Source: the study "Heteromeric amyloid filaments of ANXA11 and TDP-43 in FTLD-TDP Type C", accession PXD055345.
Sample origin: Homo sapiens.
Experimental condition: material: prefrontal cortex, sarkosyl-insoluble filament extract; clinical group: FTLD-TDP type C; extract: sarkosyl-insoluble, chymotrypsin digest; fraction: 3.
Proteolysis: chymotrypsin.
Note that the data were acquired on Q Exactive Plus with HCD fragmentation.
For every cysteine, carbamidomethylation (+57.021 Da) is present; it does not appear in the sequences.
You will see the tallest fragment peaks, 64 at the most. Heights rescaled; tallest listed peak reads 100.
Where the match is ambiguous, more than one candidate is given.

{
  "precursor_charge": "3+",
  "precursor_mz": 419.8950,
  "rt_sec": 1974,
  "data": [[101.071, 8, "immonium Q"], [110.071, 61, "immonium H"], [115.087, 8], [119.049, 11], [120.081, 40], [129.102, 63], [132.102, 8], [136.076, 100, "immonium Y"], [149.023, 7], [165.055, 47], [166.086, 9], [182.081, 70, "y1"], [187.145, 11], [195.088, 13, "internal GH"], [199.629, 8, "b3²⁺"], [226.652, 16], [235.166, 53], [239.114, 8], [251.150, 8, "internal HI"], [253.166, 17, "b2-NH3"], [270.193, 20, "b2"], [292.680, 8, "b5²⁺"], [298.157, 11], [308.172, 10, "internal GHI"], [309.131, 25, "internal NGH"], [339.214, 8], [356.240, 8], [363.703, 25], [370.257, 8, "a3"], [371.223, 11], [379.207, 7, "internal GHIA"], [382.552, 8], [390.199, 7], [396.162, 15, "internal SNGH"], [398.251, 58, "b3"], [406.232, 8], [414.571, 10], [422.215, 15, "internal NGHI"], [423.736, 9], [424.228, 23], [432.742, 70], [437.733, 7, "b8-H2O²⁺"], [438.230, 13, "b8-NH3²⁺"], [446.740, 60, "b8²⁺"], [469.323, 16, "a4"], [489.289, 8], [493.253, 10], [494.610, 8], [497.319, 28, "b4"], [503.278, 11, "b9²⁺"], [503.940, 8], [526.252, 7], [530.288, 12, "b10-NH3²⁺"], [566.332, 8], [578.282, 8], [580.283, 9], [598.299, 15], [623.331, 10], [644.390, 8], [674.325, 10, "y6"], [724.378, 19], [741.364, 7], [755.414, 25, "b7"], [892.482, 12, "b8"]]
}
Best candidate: LRQVSNGHIAY
Confidence: very strong
Modifications: none; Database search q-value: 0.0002; Neutral mass: 1256.663 Da